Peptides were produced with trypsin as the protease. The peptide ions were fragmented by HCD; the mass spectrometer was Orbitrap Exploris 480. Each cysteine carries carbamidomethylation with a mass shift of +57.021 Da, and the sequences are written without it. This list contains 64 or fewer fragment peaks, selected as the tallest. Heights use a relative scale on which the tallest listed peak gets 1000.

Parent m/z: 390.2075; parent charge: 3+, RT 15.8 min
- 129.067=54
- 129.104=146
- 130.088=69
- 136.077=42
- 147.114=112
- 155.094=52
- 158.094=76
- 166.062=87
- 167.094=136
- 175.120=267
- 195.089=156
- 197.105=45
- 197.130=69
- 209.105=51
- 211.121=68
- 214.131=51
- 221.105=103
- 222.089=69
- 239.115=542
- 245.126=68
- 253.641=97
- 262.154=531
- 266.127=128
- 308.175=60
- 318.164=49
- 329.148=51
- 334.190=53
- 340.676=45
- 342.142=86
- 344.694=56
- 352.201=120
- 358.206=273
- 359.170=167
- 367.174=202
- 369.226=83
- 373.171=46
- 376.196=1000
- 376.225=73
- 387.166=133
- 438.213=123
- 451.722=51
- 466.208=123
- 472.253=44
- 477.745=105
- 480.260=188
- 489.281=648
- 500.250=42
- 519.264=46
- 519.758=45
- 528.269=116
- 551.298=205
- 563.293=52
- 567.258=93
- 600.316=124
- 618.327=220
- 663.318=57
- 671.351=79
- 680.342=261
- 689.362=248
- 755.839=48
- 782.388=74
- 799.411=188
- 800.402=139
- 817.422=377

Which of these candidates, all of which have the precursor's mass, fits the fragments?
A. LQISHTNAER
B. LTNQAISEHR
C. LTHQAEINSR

The answer is C. Matches among the b and y ions: 3 for A, 3 for B and 14 for C.

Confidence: confident, 99%
Marked peaks:
y1-NH3+ 158.094
y1+ 175.120
b2-H2O+ 197.130
int. TH-CO 211.121
int. TH-H2O 221.105
int. TH 239.115
y2-NH3+ 245.126
y2+ 262.154
int. HQ 266.127
int. QAE 329.148
b3-H2O+ 334.190
b6++ 340.676
b3+ 352.201
y3-NH3+ 359.170
int. THQ 367.174
y3+ 376.196
int. THQA 438.213
int. HQAE 466.208
y4-NH3+ 472.253
y8++ 477.745
b4+ 480.260
y4+ 489.281
y9-H2O++ 519.264
y9-NH3++ 519.758
y9++ 528.269
b5+ 551.298
y5-H2O+ 600.316
y5+ 618.327
b6-NH3+ 663.318
y6-H2O+ 671.351
b6+ 680.342
y6+ 689.362
y7-H2O+ 799.411
y7-NH3+ 800.402
y7+ 817.422